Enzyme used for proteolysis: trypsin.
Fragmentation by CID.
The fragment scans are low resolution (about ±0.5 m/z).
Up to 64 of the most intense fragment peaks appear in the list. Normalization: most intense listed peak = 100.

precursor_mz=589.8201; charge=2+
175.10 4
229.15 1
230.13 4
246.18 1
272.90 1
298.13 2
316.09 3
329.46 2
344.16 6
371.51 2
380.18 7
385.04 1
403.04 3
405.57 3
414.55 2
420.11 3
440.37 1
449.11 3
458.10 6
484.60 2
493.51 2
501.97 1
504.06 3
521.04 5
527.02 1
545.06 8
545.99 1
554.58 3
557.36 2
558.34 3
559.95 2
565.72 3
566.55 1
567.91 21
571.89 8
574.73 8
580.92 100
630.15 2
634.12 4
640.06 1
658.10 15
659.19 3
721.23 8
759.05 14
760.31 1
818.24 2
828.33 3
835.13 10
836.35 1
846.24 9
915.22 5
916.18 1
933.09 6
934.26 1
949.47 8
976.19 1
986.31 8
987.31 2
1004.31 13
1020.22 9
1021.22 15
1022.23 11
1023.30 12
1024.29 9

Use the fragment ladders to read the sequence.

Given a precursor m/z of 589.8201 and a charge of 2+, the neutral mass equals 1177.626 Da.

y fragments, read from the C-terminus, starting with one water and one proton (19.018):
y1 175.10: +156.08 = R
y ion 420.11: +245.01 = a mass that would fit M + N
y ion 521.04: +100.93 = T
y ion 634.12: +113.08 = L/I
y ion 721.23: +87.11 = S
y ion 835.13: +113.90 = N
Last y -> MH+ (whole peptide): 343.50 = N with the terminal +229.16

From the N-terminus, the b series, with one proton (1.007) as its origin:
b1 344.16: +343.15 = N with the terminal +229.16
b2 458.10: +113.94 = N
b3 545.06: +86.96 = S
b4 658.10: +113.04 = L/I
b5 759.05: +100.95 = T
b6 846.24: +87.19 = S
b7 933.09: +86.85 = S
b8 1004.31: +71.22 = A
Interval from the last b ion to the full peptide (MH+ less H2O): 156.31 = R

The peptide [TMT6plex]-NNSITSSAR is the match, with a theoretical mass of 1177.625 Da. The ladders do not distinguish L from I.

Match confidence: high
Peak assignments:
175.10  y1
344.16  b1
403.04  y4-NH3
420.11  y4
458.10  b2
504.06  y5-NH3
521.04  y5
545.06  b3
545.99  b3 13C
580.92  p-H2O 2+
630.15  a4
634.12  y6
658.10  b4
659.19  b4 13C
721.23  y7
759.05  b5
828.33  b6-H2O
835.13  y8
846.24  b6
915.22  b7-H2O
933.09  b7
934.26  b7 13C
986.31  b8-H2O
1004.31  b8